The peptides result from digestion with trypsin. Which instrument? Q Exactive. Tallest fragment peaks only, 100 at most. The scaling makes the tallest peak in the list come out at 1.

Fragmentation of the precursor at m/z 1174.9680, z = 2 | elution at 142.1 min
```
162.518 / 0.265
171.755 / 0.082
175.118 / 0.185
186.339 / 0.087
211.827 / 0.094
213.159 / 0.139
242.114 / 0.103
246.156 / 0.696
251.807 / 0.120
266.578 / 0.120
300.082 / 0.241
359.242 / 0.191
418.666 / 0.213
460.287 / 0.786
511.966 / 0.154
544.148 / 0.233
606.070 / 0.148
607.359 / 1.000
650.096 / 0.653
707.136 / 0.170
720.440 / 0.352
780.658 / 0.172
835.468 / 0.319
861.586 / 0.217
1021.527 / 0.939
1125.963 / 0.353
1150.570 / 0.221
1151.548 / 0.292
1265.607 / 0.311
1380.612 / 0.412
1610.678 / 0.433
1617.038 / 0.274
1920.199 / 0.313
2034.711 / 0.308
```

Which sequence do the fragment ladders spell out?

The precursor sits at m/z 1174.9680 with charge 2+, so the neutral mass is 2347.921 Da.

y ions, from the C-terminus, starting at water plus a proton (19.018):
y1 175.118: +156.100 = R
y2 246.156: +71.038 = A
y3 359.242: +113.086 = L/I
y4 460.287: +101.045 = T
y5 607.359: +147.072 = F
y6 720.440: +113.081 = L/I
y7 835.468: +115.028 = D
y9 1021.527: +186.059 = tentatively A + D, or E + G, order unknown
y10 1150.570: +129.043 = E
y11 1265.607: +115.037 = D
y 1610.678: +345.071 = a gap of unknown composition
Remainder from the last y ion to MH+: 738.25 = a gap of unknown composition

These steps get as far as <738.25><345.071>DE<186.059>DLFTLAR, leaving the gaps open. I and L are not distinguished.

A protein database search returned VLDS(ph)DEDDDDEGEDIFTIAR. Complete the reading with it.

Gap 738.25 -> VLDS(ph)DE (738.247)
Gap 345.071 -> DDD (345.081)
Gap 186.059 -> GE (186.064)
The peptide's calculated mass is 2347.922 Da.

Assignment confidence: firm
Annotation: 175.118 = y1, 246.156 = y2, 359.242 = y3, 460.287 = y4, 607.359 = y5, 720.440 = y6, 835.468 = y7, 1021.527 = y9, 1150.570 = y10, 1265.607 = y11, 1380.612 = y12, 1610.678 = y14, 213.159 = b2, 1125.963 = precursor-H3PO4++